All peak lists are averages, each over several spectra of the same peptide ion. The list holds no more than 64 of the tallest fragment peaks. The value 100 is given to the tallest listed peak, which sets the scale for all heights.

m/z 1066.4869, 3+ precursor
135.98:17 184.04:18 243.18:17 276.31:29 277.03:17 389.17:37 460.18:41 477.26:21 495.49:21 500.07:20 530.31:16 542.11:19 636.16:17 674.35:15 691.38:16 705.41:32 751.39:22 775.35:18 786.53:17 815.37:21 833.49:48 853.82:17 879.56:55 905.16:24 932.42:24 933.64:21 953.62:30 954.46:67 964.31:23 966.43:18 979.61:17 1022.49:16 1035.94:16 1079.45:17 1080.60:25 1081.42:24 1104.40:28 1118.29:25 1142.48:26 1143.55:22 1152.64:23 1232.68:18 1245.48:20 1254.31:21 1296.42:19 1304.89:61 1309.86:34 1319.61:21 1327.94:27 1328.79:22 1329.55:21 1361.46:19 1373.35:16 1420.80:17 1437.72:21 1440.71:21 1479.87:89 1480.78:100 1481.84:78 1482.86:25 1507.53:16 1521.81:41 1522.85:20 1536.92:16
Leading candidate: QNYALTWNGGWDNGVTTSNWVQYEHTR (secure)
Protein's organism: Escherichia coli
Stretches of unproven order: Q1-N2, Y3-A4, W7-N8, G9-V15, N19-W20, Y23-H25, T26-R27
Assigned peaks: 243.18 b2, 276.31 y2, 389.17 b3-NH3, 460.18 b4-NH3, 477.26 b4, 674.35 b6-NH3, 691.38 b6, 705.41 y5, 815.37 y6-H2O, 833.49 y6, 932.42 y7, 1104.40 y19 2+, 1232.68 y9, 1254.31 y21 2+, 1304.89 y22 2+, 1319.61 y10, 1361.46 y23 2+, 1420.80 y11, 1521.81 y12, 1522.85 y12 isotope

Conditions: Species sampled: Escherichia coli. Fragmentation technique: HCD. Low-resolution MS/MS; allow 0.5 m/z on fragment masses.